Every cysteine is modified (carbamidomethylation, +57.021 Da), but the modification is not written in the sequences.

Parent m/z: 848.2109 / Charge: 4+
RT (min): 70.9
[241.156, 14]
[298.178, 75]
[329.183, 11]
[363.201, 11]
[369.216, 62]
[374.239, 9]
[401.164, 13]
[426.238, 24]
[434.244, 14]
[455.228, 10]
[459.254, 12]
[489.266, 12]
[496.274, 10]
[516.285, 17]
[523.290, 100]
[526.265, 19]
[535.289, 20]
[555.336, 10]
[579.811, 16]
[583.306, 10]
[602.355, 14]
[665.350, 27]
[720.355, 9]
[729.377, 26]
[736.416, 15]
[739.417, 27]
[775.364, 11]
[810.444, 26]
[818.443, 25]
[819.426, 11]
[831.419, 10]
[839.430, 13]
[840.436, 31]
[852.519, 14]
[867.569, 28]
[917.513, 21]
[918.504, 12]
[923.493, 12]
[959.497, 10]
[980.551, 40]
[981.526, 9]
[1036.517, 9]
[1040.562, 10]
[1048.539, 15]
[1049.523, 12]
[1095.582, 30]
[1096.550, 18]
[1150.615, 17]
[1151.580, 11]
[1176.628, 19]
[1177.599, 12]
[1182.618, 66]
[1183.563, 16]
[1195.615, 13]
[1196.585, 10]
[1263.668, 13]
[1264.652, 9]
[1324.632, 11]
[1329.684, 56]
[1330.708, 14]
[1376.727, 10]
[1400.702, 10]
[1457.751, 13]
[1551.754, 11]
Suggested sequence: LPPGVDPAAVTSALSPEGVLSIQAAPASAQAPPPAAA (60%)
Neutral mass: 3388.814 Da
Fragment ions:
| m/z | ion |
|---|---|
| 329.183 | y(4) |
| 426.238 | y(5) |
| 523.290 | y(6) |
| 1048.539 | y(12) |
| 818.443 | b(9) |
| 917.513 | b(10) |
| 1176.628 | b(13) |

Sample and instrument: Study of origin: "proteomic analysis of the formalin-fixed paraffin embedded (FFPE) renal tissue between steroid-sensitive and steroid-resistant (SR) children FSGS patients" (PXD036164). Sampled organism(s): Homo sapiens. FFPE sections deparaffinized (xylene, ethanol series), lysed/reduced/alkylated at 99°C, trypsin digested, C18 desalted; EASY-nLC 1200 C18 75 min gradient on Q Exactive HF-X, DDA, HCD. The peptides come from proteins digested with trypsin. Ion dissociation was performed by HCD.